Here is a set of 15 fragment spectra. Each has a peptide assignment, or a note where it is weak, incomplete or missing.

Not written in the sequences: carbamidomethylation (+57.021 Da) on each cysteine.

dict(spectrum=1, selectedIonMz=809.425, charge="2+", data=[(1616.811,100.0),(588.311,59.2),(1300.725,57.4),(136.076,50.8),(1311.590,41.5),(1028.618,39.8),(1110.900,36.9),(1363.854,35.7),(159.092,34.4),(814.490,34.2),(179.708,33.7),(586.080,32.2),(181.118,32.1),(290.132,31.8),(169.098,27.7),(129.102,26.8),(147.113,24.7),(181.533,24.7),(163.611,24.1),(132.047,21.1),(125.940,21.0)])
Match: WMGNTTLLLAQQNK, probability 90%
Fragment ions: [(147.113, "y1"), (588.311, "y5"), (814.490, "y7"), (1028.618, "y9"), (1300.725, "y12"), (129.102, "y1-H2O"), (290.132, "a2"), (159.092, "imm W")]

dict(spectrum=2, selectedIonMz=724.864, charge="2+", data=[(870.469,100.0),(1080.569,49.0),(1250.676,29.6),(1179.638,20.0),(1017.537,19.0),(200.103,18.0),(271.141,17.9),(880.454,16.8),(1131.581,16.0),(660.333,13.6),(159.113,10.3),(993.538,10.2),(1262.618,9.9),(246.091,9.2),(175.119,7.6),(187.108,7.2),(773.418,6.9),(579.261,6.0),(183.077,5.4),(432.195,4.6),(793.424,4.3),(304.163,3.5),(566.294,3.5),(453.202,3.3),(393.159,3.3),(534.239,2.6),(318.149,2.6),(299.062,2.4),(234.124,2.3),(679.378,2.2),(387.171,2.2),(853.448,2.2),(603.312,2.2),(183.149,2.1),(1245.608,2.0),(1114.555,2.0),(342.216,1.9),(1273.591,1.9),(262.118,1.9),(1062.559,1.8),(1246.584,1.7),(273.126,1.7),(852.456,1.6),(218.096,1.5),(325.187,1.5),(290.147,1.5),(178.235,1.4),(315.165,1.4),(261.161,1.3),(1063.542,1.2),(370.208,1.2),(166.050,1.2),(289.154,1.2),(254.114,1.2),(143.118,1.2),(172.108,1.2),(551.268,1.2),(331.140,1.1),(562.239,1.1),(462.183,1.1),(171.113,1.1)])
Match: SVMNFPIGGIEER, probability 99%
Fragment ions: [(175.119, "y1"), (304.163, "y2"), (603.312, "y5"), (660.333, "y6"), (773.418, "y7"), (870.469, "y8"), (1017.537, "y9"), (1131.581, "y10"), (566.294, "y10(2+)"), (1262.618, "y11"), (187.108, "b2"), (318.149, "b3"), (432.195, "b4"), (579.261, "b5"), (852.456, "y8-H2O"), (853.448, "y8-NH3"), (1114.555, "y10-NH3"), (562.239, "b5-NH3"), (159.113, "a2"), (551.268, "a5"), (143.118, "internal IG-CO"), (171.113, "internal IG"), (218.096, "internal MN-CO"), (234.124, "internal NF-CO"), (246.091, "internal MN"), (262.118, "internal NF"), (325.187, "internal PIGG"), (393.159, "internal MNF")]

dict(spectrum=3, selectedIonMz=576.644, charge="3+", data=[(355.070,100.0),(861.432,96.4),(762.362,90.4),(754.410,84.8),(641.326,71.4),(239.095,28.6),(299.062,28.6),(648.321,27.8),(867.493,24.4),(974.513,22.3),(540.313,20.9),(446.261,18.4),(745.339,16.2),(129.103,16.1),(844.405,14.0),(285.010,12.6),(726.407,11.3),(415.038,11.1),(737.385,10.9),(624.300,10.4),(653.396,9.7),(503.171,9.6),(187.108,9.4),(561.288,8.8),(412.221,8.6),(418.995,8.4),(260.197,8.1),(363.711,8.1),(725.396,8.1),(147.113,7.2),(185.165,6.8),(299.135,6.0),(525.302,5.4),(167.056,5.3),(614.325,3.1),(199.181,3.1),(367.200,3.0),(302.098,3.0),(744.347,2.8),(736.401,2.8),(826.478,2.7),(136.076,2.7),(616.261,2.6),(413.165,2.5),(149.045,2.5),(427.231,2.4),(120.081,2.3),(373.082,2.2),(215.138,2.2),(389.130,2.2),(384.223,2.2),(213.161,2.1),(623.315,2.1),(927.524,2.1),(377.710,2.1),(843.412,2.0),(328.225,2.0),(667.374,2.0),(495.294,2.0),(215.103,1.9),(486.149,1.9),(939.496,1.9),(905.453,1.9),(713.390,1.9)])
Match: KEDRPKIVELDEEK, probability 75%
Fragment ions: [(147.113, "y1"), (762.362, "y6"), (861.432, "y7"), (974.513, "y8"), (754.410, "b6"), (377.710, "b6(2+)"), (867.493, "b7"), (129.103, "y1-H2O"), (744.347, "y6-H2O"), (745.339, "y6-NH3"), (843.412, "y7-H2O"), (844.405, "y7-NH3"), (736.401, "b6-H2O"), (737.385, "b6-NH3"), (185.165, "internal IV-CO"), (213.161, "internal IV")]

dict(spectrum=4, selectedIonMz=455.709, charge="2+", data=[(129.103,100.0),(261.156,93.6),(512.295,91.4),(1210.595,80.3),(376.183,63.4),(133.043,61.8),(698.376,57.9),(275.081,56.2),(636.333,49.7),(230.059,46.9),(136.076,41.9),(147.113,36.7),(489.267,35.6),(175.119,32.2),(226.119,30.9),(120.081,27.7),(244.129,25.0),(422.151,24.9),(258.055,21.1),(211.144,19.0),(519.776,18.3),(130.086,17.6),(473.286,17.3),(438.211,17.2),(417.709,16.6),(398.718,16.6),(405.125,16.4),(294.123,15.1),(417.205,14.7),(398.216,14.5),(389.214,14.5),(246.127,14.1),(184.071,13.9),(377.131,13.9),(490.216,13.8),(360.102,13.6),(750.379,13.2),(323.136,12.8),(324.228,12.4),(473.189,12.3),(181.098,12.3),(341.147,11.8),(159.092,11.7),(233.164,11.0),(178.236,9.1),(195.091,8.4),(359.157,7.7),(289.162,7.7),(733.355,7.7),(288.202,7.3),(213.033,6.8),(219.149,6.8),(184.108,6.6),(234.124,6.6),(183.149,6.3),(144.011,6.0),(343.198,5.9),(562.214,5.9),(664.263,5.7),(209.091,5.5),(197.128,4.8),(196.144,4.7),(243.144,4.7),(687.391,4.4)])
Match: CNFLDNK, probability 99%
Fragment ions: [(147.113, "y1"), (261.156, "y2"), (376.183, "y3"), (489.267, "y4"), (636.333, "y5"), (750.379, "y6"), (275.081, "b2"), (422.151, "b3"), (129.103, "y1-H2O"), (130.086, "y1-NH3"), (243.144, "y2-H2O"), (244.129, "y2-NH3"), (359.157, "y3-NH3"), (733.355, "y6-NH3"), (258.055, "b2-NH3"), (405.125, "b3-NH3"), (133.043, "a1"), (120.081, "imm F")]

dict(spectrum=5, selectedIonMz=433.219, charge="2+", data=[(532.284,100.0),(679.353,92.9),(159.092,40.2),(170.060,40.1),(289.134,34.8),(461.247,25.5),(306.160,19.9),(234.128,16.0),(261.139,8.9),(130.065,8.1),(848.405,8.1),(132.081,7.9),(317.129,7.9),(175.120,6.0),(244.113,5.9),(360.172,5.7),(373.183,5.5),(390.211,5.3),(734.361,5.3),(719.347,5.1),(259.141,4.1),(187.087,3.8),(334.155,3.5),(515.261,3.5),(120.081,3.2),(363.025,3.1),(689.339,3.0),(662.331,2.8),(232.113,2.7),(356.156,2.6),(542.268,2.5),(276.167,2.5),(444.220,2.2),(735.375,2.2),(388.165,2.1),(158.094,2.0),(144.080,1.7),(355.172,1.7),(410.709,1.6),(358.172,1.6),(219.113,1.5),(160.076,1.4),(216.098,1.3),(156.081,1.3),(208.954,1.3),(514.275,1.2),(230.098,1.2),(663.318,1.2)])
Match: WFAANTR, probability 99%
Fragment ions: [(175.120, "y1"), (276.167, "y2"), (390.211, "y3"), (461.247, "y4"), (532.284, "y5"), (679.353, "y6"), (334.155, "b2"), (158.094, "y1-NH3"), (259.141, "y2-NH3"), (373.183, "y3-NH3"), (444.220, "y4-NH3"), (514.275, "y5-H2O"), (515.261, "y5-NH3"), (662.331, "y6-NH3"), (306.160, "a2"), (216.098, "internal NT"), (219.113, "internal FA"), (358.172, "internal AANT"), (120.081, "imm F"), (159.092, "imm W")]

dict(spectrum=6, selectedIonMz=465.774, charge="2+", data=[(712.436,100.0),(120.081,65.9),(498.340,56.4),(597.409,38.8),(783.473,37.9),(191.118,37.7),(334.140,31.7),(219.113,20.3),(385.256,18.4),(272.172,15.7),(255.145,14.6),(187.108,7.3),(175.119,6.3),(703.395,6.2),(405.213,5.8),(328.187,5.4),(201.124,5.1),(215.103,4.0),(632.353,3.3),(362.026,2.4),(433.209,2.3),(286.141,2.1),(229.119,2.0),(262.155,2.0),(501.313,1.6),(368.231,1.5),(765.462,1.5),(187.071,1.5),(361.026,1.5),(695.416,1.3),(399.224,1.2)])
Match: FADVIIPR, probability 99%
Fragment ions: [(175.119, "y1"), (272.172, "y2"), (385.256, "y3"), (498.340, "y4"), (597.409, "y5"), (712.436, "y6"), (783.473, "y7"), (219.113, "b2"), (334.140, "b3"), (433.209, "b4"), (255.145, "y2-NH3"), (368.231, "y3-NH3"), (695.416, "y6-NH3"), (765.462, "y7-H2O"), (191.118, "a2"), (405.213, "a4"), (187.071, "internal AD"), (187.108, "internal DV-CO"), (215.103, "internal DV"), (286.141, "internal ADV"), (328.187, "internal DVI"), (399.224, "internal ADVI"), (120.081, "imm F")]

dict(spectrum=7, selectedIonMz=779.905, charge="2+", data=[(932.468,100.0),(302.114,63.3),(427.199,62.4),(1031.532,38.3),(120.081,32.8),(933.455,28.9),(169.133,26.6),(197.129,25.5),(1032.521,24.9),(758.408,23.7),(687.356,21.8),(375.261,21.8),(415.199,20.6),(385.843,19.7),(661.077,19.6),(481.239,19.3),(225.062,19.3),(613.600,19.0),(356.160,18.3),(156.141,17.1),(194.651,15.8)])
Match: WDLLVSSAAPASWR, probability 90%
Fragment ions: [(687.356, "y6"), (758.408, "y7"), (932.468, "y9"), (1031.532, "y10"), (302.114, "b2"), (415.199, "b3")]

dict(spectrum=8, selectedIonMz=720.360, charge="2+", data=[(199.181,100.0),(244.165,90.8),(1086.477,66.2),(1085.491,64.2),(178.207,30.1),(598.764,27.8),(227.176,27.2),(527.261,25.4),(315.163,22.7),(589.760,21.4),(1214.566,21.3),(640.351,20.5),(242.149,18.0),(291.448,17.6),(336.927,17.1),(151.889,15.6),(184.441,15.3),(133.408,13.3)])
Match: ILQSNEDIENHK, probability 90%
Fragment ions: [(527.261, "y4"), (640.351, "y5"), (1085.491, "y9"), (227.176, "b2"), (598.764, "y10-NH3(2+)"), (199.181, "a2"), (242.149, "internal LQ")]

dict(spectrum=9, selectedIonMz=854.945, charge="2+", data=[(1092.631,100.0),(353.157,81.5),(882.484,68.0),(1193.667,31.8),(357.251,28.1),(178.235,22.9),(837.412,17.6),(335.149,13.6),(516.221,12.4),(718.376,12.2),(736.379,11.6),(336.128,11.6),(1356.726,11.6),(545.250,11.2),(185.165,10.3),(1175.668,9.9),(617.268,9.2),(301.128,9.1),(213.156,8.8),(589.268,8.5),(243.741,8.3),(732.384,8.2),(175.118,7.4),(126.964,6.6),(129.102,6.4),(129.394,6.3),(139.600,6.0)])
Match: TNHYTPLPFGHSPLK, probability 90%
Fragment ions: [(357.251, "y3"), (882.484, "y8"), (1193.667, "y11"), (1356.726, "y12"), (353.157, "b3"), (516.221, "b4"), (617.268, "b5"), (129.102, "y1-H2O"), (1175.668, "y11-H2O"), (335.149, "b3-H2O"), (336.128, "b3-NH3"), (301.128, "internal HY")]

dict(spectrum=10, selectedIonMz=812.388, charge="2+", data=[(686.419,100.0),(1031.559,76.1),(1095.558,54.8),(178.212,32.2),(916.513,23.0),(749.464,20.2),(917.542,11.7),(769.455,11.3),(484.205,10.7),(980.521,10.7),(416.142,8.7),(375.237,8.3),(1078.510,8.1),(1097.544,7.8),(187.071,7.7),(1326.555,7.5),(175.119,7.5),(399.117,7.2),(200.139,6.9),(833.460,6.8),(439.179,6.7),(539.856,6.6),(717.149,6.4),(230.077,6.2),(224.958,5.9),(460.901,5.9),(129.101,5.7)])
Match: ADDNIDFM[Oxidation]PTILSR, probability 99%
Fragment ions: [(175.119, "y1"), (375.237, "y3"), (686.419, "y6"), (833.460, "y7"), (980.521, "y8"), (1095.558, "y9"), (187.071, "b2"), (416.142, "b4"), (769.455, "y7-CH4SO"), (1031.559, "y9-CH4SO"), (1078.510, "y9-NH3"), (399.117, "b4-NH3"), (230.077, "internal DN")]

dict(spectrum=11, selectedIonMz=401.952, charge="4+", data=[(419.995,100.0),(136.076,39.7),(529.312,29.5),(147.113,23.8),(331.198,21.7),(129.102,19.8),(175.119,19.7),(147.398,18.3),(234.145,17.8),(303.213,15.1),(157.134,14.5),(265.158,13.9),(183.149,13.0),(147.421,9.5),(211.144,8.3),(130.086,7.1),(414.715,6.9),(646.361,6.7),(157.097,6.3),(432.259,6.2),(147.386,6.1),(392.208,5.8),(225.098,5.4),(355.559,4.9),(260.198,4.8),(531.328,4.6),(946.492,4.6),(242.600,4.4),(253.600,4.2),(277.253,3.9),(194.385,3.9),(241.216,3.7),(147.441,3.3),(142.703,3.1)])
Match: ALGAMNTYHDEVRK, probability 90%
Fragment ions: [(147.113, "y1"), (303.213, "y2"), (531.328, "y4"), (646.361, "y5"), (392.208, "y6(2+)"), (946.492, "y7"), (129.102, "y1-H2O"), (130.086, "y1-NH3"), (157.134, "a2"), (136.076, "imm Y")]

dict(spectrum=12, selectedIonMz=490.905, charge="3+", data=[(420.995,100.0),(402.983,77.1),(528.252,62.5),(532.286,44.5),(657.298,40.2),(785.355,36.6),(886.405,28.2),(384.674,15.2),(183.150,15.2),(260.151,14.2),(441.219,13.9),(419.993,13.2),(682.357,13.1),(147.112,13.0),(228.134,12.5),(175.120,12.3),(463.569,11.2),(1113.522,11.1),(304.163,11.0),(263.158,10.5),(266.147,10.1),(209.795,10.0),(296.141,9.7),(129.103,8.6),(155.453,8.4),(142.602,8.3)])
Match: M[Oxidation]PINITQESHER, probability 99%
Fragment ions: [(175.120, "y1"), (304.163, "y2"), (441.219, "y3"), (528.252, "y4"), (657.298, "y5"), (785.355, "y6"), (886.405, "y7"), (1113.522, "y9"), (384.674, "y6-NH3(2+)")]

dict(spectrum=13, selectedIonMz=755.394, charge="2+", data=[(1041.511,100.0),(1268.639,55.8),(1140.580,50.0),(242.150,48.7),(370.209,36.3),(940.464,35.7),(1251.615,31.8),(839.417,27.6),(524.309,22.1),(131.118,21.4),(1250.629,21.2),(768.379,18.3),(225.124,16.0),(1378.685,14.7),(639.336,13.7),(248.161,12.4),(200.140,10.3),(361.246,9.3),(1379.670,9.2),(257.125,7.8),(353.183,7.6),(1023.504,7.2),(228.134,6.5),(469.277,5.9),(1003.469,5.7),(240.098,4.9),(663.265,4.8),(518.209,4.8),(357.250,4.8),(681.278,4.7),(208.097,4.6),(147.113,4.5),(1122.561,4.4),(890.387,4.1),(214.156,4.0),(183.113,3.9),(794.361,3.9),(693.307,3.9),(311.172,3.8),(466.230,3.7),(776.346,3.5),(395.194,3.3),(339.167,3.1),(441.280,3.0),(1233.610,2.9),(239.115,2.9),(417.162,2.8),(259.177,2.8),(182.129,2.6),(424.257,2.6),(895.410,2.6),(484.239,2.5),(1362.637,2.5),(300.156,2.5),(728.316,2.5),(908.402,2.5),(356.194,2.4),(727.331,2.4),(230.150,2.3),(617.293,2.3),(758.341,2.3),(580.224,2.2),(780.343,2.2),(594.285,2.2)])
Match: LQQVTTAEDYLTK, probability 99%
Fragment ions: [(147.113, "y1"), (248.161, "y2"), (361.246, "y3"), (524.309, "y4"), (639.336, "y5"), (768.379, "y6"), (839.417, "y7"), (940.464, "y8"), (1041.511, "y9"), (1140.580, "y10"), (1268.639, "y11"), (242.150, "b2"), (370.209, "b3"), (469.277, "b4"), (230.150, "y2-H2O"), (1023.504, "y9-H2O"), (1122.561, "y10-H2O"), (1250.629, "y11-H2O"), (1251.615, "y11-NH3"), (1378.685, "y12-H2O"), (1379.670, "y12-NH3"), (225.124, "b2-NH3"), (353.183, "b3-NH3"), (214.156, "a2"), (441.280, "a4"), (200.140, "internal QV-CO"), (228.134, "internal QV"), (257.125, "internal QQ"), (356.194, "internal QQV"), (417.162, "internal TAED")]

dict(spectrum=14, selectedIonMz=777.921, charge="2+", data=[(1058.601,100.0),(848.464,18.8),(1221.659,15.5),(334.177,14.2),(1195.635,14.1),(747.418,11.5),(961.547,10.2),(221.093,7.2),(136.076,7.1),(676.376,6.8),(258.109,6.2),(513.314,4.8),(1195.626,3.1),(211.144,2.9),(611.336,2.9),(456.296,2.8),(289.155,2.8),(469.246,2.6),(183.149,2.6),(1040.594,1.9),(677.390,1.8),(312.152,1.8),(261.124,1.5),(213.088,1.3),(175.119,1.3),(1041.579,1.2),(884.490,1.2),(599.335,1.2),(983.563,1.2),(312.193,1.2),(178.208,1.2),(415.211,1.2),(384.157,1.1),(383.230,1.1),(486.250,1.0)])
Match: YGIYPLTAYGPALR, probability 99%
Fragment ions: [(175.119, "y1"), (456.296, "y4"), (513.314, "y5"), (676.376, "y6"), (747.418, "y7"), (848.464, "y8"), (961.547, "y9"), (1058.601, "y10"), (1221.659, "y11"), (611.336, "y11(2+)"), (221.093, "b2"), (334.177, "b3"), (1040.594, "y10-H2O"), (1041.579, "y10-NH3"), (183.149, "internal PL-CO"), (211.144, "internal PL"), (261.124, "internal YP"), (312.193, "internal PLT"), (383.230, "internal PLTA"), (136.076, "imm Y")]

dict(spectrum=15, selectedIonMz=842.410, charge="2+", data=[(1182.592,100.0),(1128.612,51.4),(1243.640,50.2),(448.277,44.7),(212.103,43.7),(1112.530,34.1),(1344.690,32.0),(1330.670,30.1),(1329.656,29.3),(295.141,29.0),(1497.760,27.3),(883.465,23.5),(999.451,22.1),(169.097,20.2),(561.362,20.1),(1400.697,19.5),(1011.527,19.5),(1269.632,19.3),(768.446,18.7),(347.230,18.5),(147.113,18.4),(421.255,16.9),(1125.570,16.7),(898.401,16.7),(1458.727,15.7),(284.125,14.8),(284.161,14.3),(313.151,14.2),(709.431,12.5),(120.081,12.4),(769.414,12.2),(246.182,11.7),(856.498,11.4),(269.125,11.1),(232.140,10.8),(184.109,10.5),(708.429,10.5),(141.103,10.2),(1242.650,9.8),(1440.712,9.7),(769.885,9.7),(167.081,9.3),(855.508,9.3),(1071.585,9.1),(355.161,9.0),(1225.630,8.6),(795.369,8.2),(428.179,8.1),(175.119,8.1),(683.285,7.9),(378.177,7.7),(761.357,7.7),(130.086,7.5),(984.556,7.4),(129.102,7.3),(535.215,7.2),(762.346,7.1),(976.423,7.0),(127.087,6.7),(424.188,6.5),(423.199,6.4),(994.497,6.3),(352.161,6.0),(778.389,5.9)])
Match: ADPAFGNQDSFIFVR, probability 99%
Fragment ions: [(175.119, "y1"), (421.255, "y3"), (768.446, "y6"), (883.465, "y7"), (1011.527, "y8"), (1125.570, "y9"), (1182.592, "y10"), (1329.656, "y11"), (1400.697, "y12"), (1497.760, "y13"), (284.125, "b3"), (355.161, "b4"), (994.497, "y8-NH3"), (120.081, "imm F"), (1330.670, "y11 iso1")]

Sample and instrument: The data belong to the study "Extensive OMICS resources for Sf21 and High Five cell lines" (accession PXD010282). Organisms in this study: Spodoptera frugiperda and Trichoplusia ni. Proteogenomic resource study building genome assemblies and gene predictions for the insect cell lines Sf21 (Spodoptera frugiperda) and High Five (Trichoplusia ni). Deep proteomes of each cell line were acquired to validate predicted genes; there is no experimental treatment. Enzyme used for proteolysis: trypsin. The software merged each recognised isotope cluster into one peak at charge 1.